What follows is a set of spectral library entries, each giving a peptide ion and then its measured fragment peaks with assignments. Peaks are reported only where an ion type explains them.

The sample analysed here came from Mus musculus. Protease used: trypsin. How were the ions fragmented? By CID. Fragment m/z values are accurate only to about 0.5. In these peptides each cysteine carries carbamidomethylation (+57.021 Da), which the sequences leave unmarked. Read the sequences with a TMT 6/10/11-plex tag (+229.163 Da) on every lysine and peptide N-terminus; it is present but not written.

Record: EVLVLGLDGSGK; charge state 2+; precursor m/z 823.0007
(359.30 137) "b1 or y1-NH3"
(376.37 88) "y1"
(433.37 161) "y2"
(458.32 270) "b2"
(571.33 425) "b3"
(577.34 999) "y4"
(578.26 126) "y4 isotope"
(670.40 787) "b4"
(671.46 83) "b4 isotope"
(692.30 322) "y5"
(783.49 814) "b5"
(805.35 335) "y6"
(813.88 450) "precursor-H2O++"
(840.46 187) "b6"
(862.42 817) "y7"
(953.49 178) "b7"
(975.62 713) "y8"
(1068.70 844) "b8"
(1074.60 288) "y9"
(1187.66 227) "y10"
(1188.80 70) "y10 isotope"
(1212.83 103) "b10"
(1286.62 91) "y11"
Confidence: confident

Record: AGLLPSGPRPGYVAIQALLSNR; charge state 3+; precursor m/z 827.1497
(584.21 536) "b4"
(783.47 461) "b14++"
(821.53 999) "precursor-H2O+++"
(939.76 569) "b17++"
(948.98 538) "y18++"
(996.25 482) "b18++"
(1005.19 306) "y19++"
(1053.06 529) "b19++"
(1090.46 703) "y21++"
(1153.45 311) "b21++"
Confidence: confident

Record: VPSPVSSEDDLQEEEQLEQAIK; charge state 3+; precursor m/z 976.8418
(329.20 30) "b1"
(376.31 259) "y1"
(377.24 40) "y1 isotope"
(489.30 118) "y2"
(490.21 17) "y2 isotope"
(513.18 20) "b3"
(560.30 70) "y3"
(561.30 12) "y3 isotope"
(678.17 22) "b11++"
(688.30 54) "y4"
(689.27 19) "y4 isotope"
(709.27 52) "b5"
(817.36 50) "y5"
(818.44 21) "y5 isotope"
(930.46 14) "y6"
(1056.87 195) "b17++"
(1185.13 21) "b19++"
(1221.02 999) "b20++"
(1277.60 582) "b21++"
(1483.62 16) "b12"
Confidence: confident

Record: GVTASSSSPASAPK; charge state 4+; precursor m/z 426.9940
(237.22 999) "y2++"
(376.15 79) "y1"
(443.75 78) "y7++"
(473.21 535) "y2"
(474.24 73) "y2 isotope"
(487.21 196) "b3 or y8++"
(530.78 107) "y9++"
(558.18 93) "b4"
(607.89 442) "b12-H2O++"
(616.86 282) "b12++"
Confidence: confident